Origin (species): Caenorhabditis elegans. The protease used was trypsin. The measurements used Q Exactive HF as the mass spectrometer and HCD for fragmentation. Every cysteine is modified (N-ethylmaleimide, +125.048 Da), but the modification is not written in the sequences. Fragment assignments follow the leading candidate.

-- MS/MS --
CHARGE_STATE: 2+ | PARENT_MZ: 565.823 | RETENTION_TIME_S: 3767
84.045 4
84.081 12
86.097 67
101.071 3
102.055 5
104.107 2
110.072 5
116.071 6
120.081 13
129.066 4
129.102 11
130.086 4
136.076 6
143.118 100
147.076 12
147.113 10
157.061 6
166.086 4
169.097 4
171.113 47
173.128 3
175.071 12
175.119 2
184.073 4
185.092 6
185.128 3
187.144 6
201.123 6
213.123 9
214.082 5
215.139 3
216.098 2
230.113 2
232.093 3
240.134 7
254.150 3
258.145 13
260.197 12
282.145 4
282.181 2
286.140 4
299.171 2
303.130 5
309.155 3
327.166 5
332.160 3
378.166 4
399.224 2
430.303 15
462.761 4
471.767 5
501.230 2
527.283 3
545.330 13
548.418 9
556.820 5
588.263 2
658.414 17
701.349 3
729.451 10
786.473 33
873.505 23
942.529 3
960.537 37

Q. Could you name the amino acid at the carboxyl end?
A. K, that is, lysine.

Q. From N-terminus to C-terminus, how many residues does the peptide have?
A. Number of residues: 12.

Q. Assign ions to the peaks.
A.
y(1) +K 147.113
y(2) +L 260.197
y(4) +GI 430.303
y(5) +D 545.330
y(6) +I 658.414
y(7) +A 729.451
y(8) +G 786.473
y(9) +S 873.505
y(10) +S 960.537
b(2) +GL 171.113
b(3) +S 258.145
b(8) 701.349
y(1)-H2O 129.102
y(1)-NH3 130.086
y(10)-H2O 942.529
y(10)-H2O++ 471.767
b(3)-H2O 240.134
b(4)-H2O 327.166
a(2) 143.118
parent-H2O++ 556.820
int(GA-CO) 101.071
int(GA) 129.066
int(SS-CO) 147.076
int(SS-H2O) 157.061
int(LS-CO) 173.128
int(SS) 175.071
int(AI) 185.128
int(LS) 201.123
int(SSG-H2O) 214.082
int(SGA) 216.098
int(SSG) 232.093
int(IDG) 286.140
int(SSGA) 303.130
int(IDGI) 399.224
immonium K-NH3 84.081
immonium L/I 86.097

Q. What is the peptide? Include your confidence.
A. GLSSGAIDGILK, probability 99%

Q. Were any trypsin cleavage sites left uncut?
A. None.

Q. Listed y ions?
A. y1, y2, y4, y5, y6, y7, y8, y9 and y10.